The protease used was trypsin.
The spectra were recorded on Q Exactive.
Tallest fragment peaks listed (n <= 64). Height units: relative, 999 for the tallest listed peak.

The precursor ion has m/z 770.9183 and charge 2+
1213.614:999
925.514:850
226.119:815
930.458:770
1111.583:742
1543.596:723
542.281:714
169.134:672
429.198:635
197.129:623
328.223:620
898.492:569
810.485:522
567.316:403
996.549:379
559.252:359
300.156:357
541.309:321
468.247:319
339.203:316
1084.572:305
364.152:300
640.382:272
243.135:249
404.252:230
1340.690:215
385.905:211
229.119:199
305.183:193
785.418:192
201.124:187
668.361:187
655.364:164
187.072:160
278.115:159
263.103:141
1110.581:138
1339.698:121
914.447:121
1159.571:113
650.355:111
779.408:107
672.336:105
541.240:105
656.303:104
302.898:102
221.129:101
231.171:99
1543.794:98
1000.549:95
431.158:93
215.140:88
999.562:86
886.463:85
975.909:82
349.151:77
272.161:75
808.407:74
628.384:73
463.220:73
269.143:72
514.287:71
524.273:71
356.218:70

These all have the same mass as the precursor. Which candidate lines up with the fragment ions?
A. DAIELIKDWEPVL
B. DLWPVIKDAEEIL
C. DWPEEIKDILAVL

Answer: A
Count the b and y ions that match: 12 for A, 1 for B and 1 for C.

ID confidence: 0.99
Ions assigned:
1213.614,b10
542.281,b5
429.198,b4
328.223,y3
898.492,b8
559.252,int(KDWE)
300.156,b3
1084.572,b9
655.364,b6
187.072,b2
231.171,y2
431.158,int(DWE)
999.562,y8
886.463,y7
272.161,a3
514.287,a5
524.273,b5-H2O
356.218,int(IEL)
Probably co-isolated: GVPQIEVTFDIDANGIVHVSAK, 3+, precursor 770.41. Ions: y3 305.183, y4 404.252, y5 541.309, y6 640.382, y8 810.485